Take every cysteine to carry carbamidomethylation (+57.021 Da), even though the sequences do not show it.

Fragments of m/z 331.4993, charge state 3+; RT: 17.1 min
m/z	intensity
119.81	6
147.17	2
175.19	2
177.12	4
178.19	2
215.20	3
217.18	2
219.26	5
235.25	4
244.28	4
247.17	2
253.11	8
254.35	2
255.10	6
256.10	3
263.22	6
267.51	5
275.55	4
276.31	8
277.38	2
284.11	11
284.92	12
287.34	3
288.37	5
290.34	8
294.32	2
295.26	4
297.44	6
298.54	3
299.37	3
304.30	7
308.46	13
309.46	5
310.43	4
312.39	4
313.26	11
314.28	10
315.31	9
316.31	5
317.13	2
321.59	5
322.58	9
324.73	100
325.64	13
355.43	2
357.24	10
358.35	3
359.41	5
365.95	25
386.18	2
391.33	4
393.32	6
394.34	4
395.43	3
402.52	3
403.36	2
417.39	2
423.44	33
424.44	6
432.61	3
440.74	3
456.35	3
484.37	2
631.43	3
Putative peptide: FDVFEAHK
Conf.: near certain
Mods: none | Chemical formula: C47H65N11O13 | Mass error: -0.3 ppm | Intensity explained: 18% | Cleavages seen: 6 of 7 | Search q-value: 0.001 | Protein: Large ribosomal subunit protein uL29m (LINF_040007800, A0A6L0WI83) | Residues: 161-168 | Species: Leishmania infantum | Observed mass: 991.476 Da | Stretches of unproven order: E5-A6
Ion assignments: 147.17: y1, 263.22: b2, 284.11: y2, 365.95: y6^2, 423.44: y7^2, 484.37: y4, 631.43: y5

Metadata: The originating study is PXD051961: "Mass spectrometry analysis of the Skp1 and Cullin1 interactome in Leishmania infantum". Sample origin: Leishmania infantum. Sample details: material: promastigote cells; genotype: parental Cas9 T7 (untagged control); treatment: anti-myc pull-down, no bait (control); extract: anti-myc immunoprecipitate, on-bead tryptic digest. Digestion: trypsin. Instrument: LTQ Orbitrap Velos (fragmentation by CID). Expect fragment mass errors of up to 0.5 m/z.